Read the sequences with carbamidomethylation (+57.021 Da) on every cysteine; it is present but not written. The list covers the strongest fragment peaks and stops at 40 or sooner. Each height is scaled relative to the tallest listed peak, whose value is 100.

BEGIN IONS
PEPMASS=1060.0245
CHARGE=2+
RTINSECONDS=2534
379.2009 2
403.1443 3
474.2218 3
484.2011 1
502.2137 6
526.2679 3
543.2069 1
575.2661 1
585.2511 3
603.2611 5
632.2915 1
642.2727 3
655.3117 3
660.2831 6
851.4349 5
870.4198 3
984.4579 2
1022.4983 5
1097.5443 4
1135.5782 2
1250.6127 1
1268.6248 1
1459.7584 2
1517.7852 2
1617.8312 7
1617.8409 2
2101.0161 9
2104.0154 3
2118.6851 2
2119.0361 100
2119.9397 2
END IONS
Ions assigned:
m/z 379.2009: y3 +TMK
m/z 526.2679: y4 +F
m/z 655.3117: y5 +E
m/z 851.4349: y7 +PV
m/z 1022.4983: y9 +GN
m/z 1135.5782: y10 +L
m/z 1459.7584: y13 +PIN
m/z 1617.8312: y15 +TG
m/z 403.1443: b4
m/z 502.2137: b5 +V
m/z 603.2611: b6 +T
m/z 660.2831: b7 +G
m/z 870.4198: b9 +PI
m/z 984.4579: b10 +N
m/z 1097.5443: b11 +L
m/z 484.2011: b5-H2O
m/z 585.2511: b6-H2O
m/z 642.2727: b7-H2O
m/z 1250.6127: b13-H2O
m/z 474.2218: a5
m/z 575.2661: a6
m/z 632.2915: a7
m/z 2119.0361: precursor
Putative IDs:
1. TGDEVTGPINLGNPVEFTMK [near certain, 99%]
Modified residues: none
Formula: C92H147N23O32S
Calculated monoisotopic mass: 2118.0303 Da
Mass error: +1.9 ppm
Intensity explained: 88%
Cleavages seen: 11 of 19
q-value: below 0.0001
Precursor neutral mass: 2118.034 Da
Order not fixed by the main ion series: T1-E4, P8-I9, G12-N13, P14-V15, T18-K20

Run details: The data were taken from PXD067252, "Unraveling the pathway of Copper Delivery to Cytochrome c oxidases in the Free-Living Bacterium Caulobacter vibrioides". The sample originates from Caulobacter vibrioides NA1000. Peptides were generated by digestion with trypsin. The mass spectrometer was timsTOF Pro.